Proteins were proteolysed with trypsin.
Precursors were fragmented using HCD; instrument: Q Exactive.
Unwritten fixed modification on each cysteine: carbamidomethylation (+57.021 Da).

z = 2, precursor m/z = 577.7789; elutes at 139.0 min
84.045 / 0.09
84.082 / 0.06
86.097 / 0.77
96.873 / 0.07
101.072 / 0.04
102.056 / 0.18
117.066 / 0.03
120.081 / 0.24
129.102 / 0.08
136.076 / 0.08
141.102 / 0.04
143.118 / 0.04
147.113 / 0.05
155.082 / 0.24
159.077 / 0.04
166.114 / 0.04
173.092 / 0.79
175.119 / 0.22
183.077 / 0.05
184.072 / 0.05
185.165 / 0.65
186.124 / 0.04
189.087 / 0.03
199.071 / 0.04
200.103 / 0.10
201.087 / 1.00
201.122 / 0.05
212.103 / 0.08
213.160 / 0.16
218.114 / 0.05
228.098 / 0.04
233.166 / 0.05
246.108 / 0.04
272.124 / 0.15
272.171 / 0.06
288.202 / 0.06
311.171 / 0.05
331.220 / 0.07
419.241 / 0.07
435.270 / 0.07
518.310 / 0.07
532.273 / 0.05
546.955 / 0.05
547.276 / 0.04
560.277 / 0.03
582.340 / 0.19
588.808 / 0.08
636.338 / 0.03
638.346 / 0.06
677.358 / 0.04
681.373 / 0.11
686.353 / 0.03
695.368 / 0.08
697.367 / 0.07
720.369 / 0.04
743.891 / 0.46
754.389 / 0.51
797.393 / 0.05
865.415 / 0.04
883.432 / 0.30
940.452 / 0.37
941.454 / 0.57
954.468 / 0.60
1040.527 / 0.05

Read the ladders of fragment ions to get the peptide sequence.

The precursor is at m/z 577.7789, its charge is 2+, and its neutral mass is 1153.543 Da.

The y ions, taken from the C-terminus, build up from water plus a proton (19.018):
y1 175.119: +156.101 = R
y2 288.202: +113.083 = L/I
y3 435.270: +147.068 = F
y4 582.340: +147.070 = F
y5 697.367: +115.027 = D
y6 754.389: +57.022 = G
y7 883.432: +129.043 = E
y8 954.468: +71.036 = A
Difference between MH+ and the last y ion: 200.08 = perhaps A + E (order unknown)

b series (read from the N-terminus; start 1.007, a proton):
b2 201.087: +200.080 = perhaps A + E (order unknown)
b3 272.124: +71.037 = A

Together the steps give <gap 200.080>AEGDFFLR, with each open stretch written as its mass. I and L are not distinguished.

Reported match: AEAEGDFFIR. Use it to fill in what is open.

200.080: AE, 200.080 by calculation
The whole peptide comes to 1153.540 Da, against 1153.543 measured.

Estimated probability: 99%
Assigned peaks:
84.05 imm(E-H2O)
86.10 imm(L/I)
102.06 imm(E)
120.08 imm(F)
173.09 a2+
175.12 y1+
183.08 b2-H2O+
201.09 b2+
272.12 b3+
288.20 y2+
435.27 y3+
582.34 y4+
697.37 y5+
754.39 y6+
865.42 y7-H2O+
883.43 y7+
954.47 y8+